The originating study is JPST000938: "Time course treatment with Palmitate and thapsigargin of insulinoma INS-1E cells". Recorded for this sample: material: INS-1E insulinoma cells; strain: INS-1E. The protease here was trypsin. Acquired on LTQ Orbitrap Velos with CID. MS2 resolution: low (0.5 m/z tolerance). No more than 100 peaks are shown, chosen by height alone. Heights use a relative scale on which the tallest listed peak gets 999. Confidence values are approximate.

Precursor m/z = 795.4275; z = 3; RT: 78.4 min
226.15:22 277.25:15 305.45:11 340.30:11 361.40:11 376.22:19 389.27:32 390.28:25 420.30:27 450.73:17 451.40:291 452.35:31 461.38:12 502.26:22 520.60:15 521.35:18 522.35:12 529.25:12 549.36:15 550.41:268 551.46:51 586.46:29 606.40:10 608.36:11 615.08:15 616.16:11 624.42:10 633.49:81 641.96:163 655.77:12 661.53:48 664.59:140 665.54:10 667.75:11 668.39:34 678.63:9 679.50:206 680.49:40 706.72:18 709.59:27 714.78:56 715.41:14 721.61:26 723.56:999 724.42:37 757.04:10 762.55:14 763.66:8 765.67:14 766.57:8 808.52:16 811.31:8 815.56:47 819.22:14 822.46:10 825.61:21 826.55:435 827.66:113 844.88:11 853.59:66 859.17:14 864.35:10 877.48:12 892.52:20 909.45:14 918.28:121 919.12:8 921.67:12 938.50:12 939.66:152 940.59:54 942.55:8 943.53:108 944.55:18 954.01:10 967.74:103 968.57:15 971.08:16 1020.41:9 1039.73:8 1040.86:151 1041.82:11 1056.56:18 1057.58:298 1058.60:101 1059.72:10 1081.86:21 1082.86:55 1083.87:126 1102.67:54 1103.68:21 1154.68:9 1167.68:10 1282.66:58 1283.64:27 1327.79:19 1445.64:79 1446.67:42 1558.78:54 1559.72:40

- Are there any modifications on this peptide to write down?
  Yes, the peptide bears an iTRAQ 8-plex tag on the N-terminus and an iTRAQ 8-plex tag on K14.

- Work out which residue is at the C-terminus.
  Residue: lysine (K).

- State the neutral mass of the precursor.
  It comes to 2383.261 Da, via (m/z − 1.00728) × 3.

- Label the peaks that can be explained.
  y1^2 at 226.15, b1 at 420.30, y1 at 451.40, y1 13C at 452.35, y2 at 550.41, y2 13C at 551.46, b8^2 at 641.96, y3-H2O at 661.53, y8^2 at 664.59, b3 at 668.39, y3 at 679.50, y3 13C at 680.49, y9^2 at 721.61, b9^2 at 723.56, b4 at 815.56, y4 at 826.55, y4 13C at 827.66, b11^2 at 853.59, b12^2 at 918.28, y5 at 939.66, y5 13C at 940.59, b5 at 943.53, b5 13C at 944.55, b13^2 at 967.74, b6 at 1057.58, b6 13C at 1058.60, y6 at 1102.67, y6 13C at 1103.68, b8 at 1282.66, b8 13C at 1283.64, b9 at 1445.64, b9 13C at 1446.67, b10 at 1558.78, b10 13C at 1559.72

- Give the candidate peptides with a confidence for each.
  [iTRAQ8plex]-DTFFQNPQYIFEVK[iTRAQ8plex]
Match confidence: 99%